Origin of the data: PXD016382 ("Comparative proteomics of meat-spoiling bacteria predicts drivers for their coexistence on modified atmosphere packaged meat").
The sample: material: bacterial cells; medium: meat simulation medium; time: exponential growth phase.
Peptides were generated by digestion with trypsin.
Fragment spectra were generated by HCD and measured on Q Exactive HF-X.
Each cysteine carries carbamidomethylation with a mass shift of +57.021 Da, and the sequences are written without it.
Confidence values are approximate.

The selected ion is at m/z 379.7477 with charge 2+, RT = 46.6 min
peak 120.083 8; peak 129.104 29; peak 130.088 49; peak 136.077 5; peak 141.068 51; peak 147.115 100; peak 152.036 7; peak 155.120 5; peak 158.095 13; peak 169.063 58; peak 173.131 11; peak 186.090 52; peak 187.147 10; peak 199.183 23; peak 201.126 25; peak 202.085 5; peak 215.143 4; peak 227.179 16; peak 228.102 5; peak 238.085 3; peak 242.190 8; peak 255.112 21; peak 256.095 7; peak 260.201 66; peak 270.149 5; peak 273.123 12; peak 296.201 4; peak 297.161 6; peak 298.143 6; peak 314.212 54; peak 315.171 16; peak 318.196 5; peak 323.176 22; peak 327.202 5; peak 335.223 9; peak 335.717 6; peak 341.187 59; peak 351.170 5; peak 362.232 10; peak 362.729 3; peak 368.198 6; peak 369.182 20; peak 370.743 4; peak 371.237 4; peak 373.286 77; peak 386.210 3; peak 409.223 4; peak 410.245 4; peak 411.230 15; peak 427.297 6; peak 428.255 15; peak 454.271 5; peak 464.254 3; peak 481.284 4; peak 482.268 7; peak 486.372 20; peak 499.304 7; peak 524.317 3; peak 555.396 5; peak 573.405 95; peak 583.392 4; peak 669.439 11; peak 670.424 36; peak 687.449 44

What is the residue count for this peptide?
Residue count: 7.

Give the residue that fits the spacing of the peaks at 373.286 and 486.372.
Observed difference: 113.086. Matching residue: leucine or isoleucine (L/I). Residue mass: 113.084.

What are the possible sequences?
ANSILIK, confident

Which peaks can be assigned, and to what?
147.115 y(1), 573.405 y(5), 373.286 y(3), 260.201 y(2), 169.063 b(2)-NH3, 314.212 internal SIL, 186.090 b(2), 130.088 y(1)-NH3, 687.449 y(6), 670.424 y(6)-NH3, 129.104 y(1)-H2O, 201.126 internal SI, 199.183 internal IL-CO, 255.112 b(3)-H2O, 369.182 b(4)-NH3, 486.372 y(4), 227.179 internal IL, 315.171 internal NSI, 428.255 internal NSIL, 158.095 a(2), 273.123 b(3), 669.439 y(6)-H2O, 173.131 internal SI-CO, 335.223 y(6)-H2O++, 242.190 y(2)-H2O, 482.268 b(5)-NH3, 256.095 b(3)-NH3, 368.198 b(4)-H2O, 297.161 internal NSI-H2O, 427.297 internal SILI, 335.717 y(6)-NH3++, 202.085 internal NS, 555.396 y(5)-H2O, 371.237 precursor-NH3++, 296.201 internal SIL-H2O, 481.284 b(5)-H2O, 370.743 precursor-H2O++, 386.210 b(4)

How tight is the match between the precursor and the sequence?
The m/z should be 379.7422 in theory, so the error is +14.6 ppm.

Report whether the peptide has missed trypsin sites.
No missed cleavages.